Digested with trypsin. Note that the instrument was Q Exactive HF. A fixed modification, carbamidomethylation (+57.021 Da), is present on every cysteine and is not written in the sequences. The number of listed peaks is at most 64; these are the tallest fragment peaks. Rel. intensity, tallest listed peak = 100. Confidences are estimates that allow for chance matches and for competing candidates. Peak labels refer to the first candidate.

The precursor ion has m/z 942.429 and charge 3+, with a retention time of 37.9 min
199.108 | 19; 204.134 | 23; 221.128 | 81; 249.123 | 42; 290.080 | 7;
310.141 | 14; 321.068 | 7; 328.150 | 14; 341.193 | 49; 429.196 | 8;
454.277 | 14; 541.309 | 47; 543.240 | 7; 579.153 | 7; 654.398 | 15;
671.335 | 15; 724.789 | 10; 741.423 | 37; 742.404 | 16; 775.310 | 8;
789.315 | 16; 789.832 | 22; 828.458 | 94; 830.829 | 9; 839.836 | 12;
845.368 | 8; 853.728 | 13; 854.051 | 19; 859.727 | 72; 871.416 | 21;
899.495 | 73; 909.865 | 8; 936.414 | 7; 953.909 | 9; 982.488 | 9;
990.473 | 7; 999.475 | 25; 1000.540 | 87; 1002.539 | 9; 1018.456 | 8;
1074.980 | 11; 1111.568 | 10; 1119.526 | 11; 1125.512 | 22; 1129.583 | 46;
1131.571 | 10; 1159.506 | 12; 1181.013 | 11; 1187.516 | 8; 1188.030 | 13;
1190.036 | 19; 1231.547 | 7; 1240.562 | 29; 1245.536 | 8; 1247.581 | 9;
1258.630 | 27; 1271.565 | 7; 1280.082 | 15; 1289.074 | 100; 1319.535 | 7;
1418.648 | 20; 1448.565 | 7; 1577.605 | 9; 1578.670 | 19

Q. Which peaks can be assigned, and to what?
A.
204.134 → y2 +GK
341.193 → y3 +H
454.277 → y4 +L
541.309 → y5 +S
654.398 → y6 +I
741.423 → y7 +S
828.458 → y8 +S
899.495 → y9 +A
1000.540 → y10 +T
1129.583 → y11 +E
1258.630 → y12 +E
1418.648 → y13 +C
1578.670 → y14 +C
953.909 → y17^2 +AEQ
1074.980 → y19^2 +NK
1125.512 → y20^2 +T
1190.036 → y21^2 +E
1240.562 → y22^2 +T
1289.074 → y23^2 +P
859.727 → y23^3
249.123 → b2 +FT
990.473 → b9
1119.526 → b10 +E
1247.581 → b11 +Q
1111.568 → y11-H2O
845.368 → y15-NH3^2
1181.013 → y21-H2O^2
1231.547 → y22-H2O^2
1280.082 → y23-H2O^2
775.310 → b13-H2O^2
839.836 → b14-H2O^2
221.128 → a2
936.414 → prec-H2O^3
199.108 → internal TP
290.080 → internal CE
310.141 → internal PTE-H2O
321.068 → internal CC
328.150 → internal PTE
429.196 → internal TPTE
543.240 → internal PTETN
579.153 → internal CCEE
671.335 → internal PTETNK

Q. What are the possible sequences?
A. FTPTETNKAEQCCEETASSISLHGK
Reliability: 0.99